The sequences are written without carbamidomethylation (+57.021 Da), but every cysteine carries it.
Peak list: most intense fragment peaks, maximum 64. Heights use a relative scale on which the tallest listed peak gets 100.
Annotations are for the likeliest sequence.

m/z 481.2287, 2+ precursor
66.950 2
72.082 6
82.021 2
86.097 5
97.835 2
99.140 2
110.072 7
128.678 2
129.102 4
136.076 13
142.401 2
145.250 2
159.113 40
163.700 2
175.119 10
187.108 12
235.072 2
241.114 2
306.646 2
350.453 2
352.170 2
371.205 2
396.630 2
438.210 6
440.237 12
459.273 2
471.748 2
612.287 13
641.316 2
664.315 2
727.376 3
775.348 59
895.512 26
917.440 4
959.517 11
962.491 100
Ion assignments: y1 at 175.12 | y3 at 440.24 | y5 at 612.29 | y5^2+ at 306.65 | y6 at 775.35 | b2 at 187.11 | a2 at 159.11 | imm. V at 72.08 | imm. H at 110.07 | imm. Y at 136.08
Interpretation: SVYGDHQR, probability 0.95
Elemental formula: C40H60N14O14
Precursor mass error: +1.6 ppm
Explained intensity: 47%
Backbone bonds with an ion: 4 of 7
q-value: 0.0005
Protein's organism: Pseudomonas aeruginosa
Neutral mass: 960.443 Da
Order taken from the database: S1-V2, G4-D5, H6-Q7

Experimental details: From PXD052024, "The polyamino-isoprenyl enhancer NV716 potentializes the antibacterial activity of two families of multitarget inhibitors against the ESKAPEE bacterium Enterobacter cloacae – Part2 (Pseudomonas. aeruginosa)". The sample material stems from Pseudomonas aeruginosa BWHPSA046. Experimental condition: strain: PAO1; material: total cell lysate; extract: streptavidin enrichment of desthiobiotin-clicked proteins. The protease here was trypsin. What were the spectra measured on? Q Exactive Plus. Charge deconvolution was applied to those fragments whose charge was readable.